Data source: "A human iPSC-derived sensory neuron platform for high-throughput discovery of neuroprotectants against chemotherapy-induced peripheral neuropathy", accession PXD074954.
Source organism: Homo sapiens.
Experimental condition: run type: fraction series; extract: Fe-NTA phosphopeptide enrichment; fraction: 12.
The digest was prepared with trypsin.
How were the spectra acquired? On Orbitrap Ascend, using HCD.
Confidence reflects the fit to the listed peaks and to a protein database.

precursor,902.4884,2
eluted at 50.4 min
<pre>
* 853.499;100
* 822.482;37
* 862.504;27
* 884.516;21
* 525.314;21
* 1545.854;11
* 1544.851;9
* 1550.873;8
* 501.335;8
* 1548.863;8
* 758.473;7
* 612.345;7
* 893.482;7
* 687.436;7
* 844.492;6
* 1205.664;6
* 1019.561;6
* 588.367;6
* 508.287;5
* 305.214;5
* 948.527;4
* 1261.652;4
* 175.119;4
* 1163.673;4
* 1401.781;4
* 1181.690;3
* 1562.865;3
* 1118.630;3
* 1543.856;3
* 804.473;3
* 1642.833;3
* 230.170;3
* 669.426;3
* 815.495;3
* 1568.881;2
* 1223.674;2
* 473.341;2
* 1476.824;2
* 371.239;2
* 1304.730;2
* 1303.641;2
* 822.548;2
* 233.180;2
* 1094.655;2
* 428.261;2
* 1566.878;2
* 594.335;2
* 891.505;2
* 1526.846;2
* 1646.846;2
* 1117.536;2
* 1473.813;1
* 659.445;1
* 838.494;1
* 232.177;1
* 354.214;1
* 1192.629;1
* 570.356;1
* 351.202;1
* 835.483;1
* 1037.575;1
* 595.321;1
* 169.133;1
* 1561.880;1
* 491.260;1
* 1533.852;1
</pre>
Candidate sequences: {"(tmtpro)-PVSVAGS(ph)PLSPGPVR": "99%"}
Calculated monoisotopic mass: 1802.9616 Da
Precursor mass error: +0.3 ppm
Share of listed intensity explained: 72%
Cleavages seen: 11 of 14
Protein match: Insulin receptor substrate 2 (IRS2, Q9Y4H2)
Protein positions: 382-396
Precursor neutral mass: 1802.962 Da
Residues whose order the peaks leave open: P1-V2, P8-L9, P13-V14
Annotated peaks: 175.119 is y1; 305.214 is whole tag; 351.202 is PGPV internal; 354.214 is y3-NH3; 371.239 is y3; 428.261 is y4; 473.341 is a2; 501.335 is b2; 508.287 is y5-NH3; 525.314 is y5; 570.356 is b3-H2O; 588.367 is b3; 594.335 is y6-H2O; 595.321 is y6-NH3; 612.345 is y6; 659.445 is a4; 669.426 is b4-H2O; 687.436 is b4; 758.473 is b5; 804.473 is y8-H2O; 815.495 is b6; 822.482 is y8; 853.499 is precursor-H3PO4 2+; 884.516 is b7-H3PO4; 891.505 is y9-H3PO4; 893.482 is precursor-H2O 2+; 948.527 is y10-H3PO4; 1019.561 is y11-H3PO4; 1094.655 is b9-H3PO4; 1117.536 is y11; 1118.630 is y12-H3PO4; 1181.690 is b10-H3PO4; 1192.629 is b9; 1205.664 is y13-H3PO4; 1261.652 is b10-H2O; 1303.641 is y13; 1304.730 is y14-H3PO4